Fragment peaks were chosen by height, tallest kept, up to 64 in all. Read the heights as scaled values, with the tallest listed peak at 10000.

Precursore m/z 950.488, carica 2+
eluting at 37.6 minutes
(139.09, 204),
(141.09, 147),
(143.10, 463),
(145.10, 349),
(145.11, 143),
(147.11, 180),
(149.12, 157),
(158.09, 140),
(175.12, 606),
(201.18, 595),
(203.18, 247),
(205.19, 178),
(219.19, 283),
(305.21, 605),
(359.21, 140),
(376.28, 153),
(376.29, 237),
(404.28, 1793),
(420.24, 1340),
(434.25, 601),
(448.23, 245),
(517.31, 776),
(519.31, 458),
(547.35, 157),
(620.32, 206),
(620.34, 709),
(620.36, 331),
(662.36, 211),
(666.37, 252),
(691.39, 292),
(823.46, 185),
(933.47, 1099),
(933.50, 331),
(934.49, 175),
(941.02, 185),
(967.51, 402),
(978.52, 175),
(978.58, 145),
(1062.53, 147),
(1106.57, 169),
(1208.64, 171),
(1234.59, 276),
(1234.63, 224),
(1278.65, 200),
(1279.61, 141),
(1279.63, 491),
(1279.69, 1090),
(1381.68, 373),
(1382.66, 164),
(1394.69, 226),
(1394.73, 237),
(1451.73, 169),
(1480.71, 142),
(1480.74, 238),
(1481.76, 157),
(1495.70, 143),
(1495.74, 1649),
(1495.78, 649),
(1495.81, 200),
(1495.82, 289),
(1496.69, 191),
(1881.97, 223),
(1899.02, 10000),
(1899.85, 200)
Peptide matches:
* (+304.21)-DVFTAEPGFDATLGR (confidence 99%)
Chemical formula: C78[13C]7H130N21[15N]O27
Matched intensity: 20%
Backbone bonds with an ion: 7 of 14
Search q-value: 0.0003
From protein: Nucleoporin 210 (NUP210, A0ABI7XEN2)
Protein positions: 1680-1694
Observed mass: 1898.961 Da
Fragment matches: 158.09 y1-NH3, 175.12 y1, 305.21 cleaved tag, 420.24 b1, 517.31 y5, 519.31 b2, 666.37 b3, 933.47 y9, 967.51 b6, 1062.53 y10, 1234.59 y12, 1381.68 y13, 1480.74 y14

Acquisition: This one is from Felis catus. Recorded for this sample: time: 7 days post-infection. Peptides were produced with trypsin as the protease. These spectra were measured on TripleTOF 5600.